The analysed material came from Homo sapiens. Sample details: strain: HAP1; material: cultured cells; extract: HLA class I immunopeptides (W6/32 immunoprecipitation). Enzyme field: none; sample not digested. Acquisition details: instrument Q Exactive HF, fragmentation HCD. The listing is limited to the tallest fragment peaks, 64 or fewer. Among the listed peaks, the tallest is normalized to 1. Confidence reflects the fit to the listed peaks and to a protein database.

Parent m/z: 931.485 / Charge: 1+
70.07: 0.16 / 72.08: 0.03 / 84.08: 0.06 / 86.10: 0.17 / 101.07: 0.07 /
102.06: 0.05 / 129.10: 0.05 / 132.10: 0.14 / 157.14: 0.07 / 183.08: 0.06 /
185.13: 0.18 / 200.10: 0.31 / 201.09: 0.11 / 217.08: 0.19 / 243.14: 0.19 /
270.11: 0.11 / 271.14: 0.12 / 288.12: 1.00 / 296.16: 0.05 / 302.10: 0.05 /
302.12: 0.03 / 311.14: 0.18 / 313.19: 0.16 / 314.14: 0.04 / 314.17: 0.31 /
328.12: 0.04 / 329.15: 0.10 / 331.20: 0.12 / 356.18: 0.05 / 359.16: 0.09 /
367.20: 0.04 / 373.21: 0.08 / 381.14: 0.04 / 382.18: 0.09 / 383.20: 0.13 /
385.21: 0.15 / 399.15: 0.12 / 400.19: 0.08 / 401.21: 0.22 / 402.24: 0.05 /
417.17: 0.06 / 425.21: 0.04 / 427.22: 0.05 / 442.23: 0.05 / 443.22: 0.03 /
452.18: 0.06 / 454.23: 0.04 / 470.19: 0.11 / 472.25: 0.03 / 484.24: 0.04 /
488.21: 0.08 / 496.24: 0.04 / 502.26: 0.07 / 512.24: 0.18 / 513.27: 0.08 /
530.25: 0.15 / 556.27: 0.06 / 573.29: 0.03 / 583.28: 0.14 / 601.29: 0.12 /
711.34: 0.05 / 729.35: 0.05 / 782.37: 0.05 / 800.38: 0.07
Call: SEALEAQAL (near certain, 98%)
Modified residues: none; Share of listed intensity explained: 76%; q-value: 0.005; Residues whose order the peaks leave open: S1-E2
Annotated peaks: 86.10 immonium L/I | 101.07 immonium Q | 102.06 immonium E | 132.10 y1 | 183.08 internal EA-H2O | 185.13 y2-H2O | 200.10 internal AQ | 201.09 internal EA | 217.08 b2 | 243.14 internal LE | 271.14 internal AQA | 288.12 b3 | 296.16 internal EAL-H2O | 311.14 internal EAQ-H2O | 313.19 y3-H2O | 314.17 internal EAL | 329.15 internal EAQ | 331.20 y3 | 373.21 a4 | 383.20 b4-H2O | 385.21 y4-NH3 | 400.19 internal EAQA | 401.21 b4 | 402.24 y4 | 442.23 internal LEAQ | 443.22 internal EALE | 502.26 a5 | 512.24 b5-H2O | 513.27 y5-H2O | 530.25 b5 | 573.29 a6 | 583.28 b6-H2O | 601.29 b6 | 711.34 b7-H2O | 729.35 b7 | 782.37 b8-H2O | 800.38 b8